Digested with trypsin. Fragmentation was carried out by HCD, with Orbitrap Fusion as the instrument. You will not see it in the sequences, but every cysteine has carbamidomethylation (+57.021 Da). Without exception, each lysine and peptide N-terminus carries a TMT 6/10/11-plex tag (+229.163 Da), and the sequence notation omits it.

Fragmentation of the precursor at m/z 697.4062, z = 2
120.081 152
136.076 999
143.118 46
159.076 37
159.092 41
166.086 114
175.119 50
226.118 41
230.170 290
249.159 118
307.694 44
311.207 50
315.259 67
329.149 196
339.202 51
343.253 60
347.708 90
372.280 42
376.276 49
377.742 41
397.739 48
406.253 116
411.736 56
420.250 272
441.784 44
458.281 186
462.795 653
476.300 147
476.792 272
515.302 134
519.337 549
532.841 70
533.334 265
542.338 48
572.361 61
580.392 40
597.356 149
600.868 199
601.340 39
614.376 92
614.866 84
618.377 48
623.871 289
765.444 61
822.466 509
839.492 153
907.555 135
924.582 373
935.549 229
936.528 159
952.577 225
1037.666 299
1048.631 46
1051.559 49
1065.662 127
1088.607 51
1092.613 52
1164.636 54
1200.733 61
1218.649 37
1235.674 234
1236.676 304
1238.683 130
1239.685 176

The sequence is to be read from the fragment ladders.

Taking the precursor at m/z 697.4062 with its charge of 2+, we get a neutral mass of 1392.798 Da.

y series read C-terminus first; origin at water plus a proton (19.018):
y1 166.086: +147.068 = F
y2 329.149: +163.063 = Y
y? 936.528: +607.379 = a stretch that the mass alone does not identify
y? 1051.559: +115.031 = D
Taking the last y ion from MH+ leaves 342.25 = L/I with the terminal +229.16

b series from the N-terminal end, starting value H+ (1.007):
b1 343.253: +342.246 = L/I with the terminal +229.16
b2 458.281: +115.028 = D
b3 614.376: +156.095 = R
b? 839.492: +225.116 = a gap, perhaps P + Q
b? 952.577: +113.085 = L/I
b? 1065.662: +113.085 = L/I
Delta mass, final b ion to full peptide (MH+ minus water): 310.13 = a gap, perhaps F + Y

The steps fix LDR[gap 225.116]LLYF, where a mass stands for residues that they leave open. L stands for leucine or isoleucine, which have the same mass.

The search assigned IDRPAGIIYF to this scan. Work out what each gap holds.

The gap of 225.116 is PAG, calculated 225.111.
Calculated mass 1392.797 Da; observed 1392.798 Da.

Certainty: high
What each peak is: y(1) = 166.09 | y(2) = 329.15 | y(8) = 936.53 | y(9) = 1051.56 | b(1) = 343.25 | b(2) = 458.28 | b(3) = 614.38 | b(6) = 839.49 | b(6)^2+ = 420.25 | b(7) = 952.58 | b(7)^2+ = 476.79 | b(8) = 1065.66 | b(8)^2+ = 533.33 | b(9)^2+ = 614.87 | b(3)-17 = 597.36 | b(5)-17 = 765.44 | b(6)-17 = 822.47 | b(6)-17^2+ = 411.74 | b(7)-17 = 935.55 | b(8)-17 = 1048.63 | a(1) = 315.26 | a(7) = 924.58 | a(8) = 1037.67 | int(PAG) = 226.12 | int(PAGI) = 339.20 | Imm-F = 120.08 | Imm-Y = 136.08 | tag ion = 230.17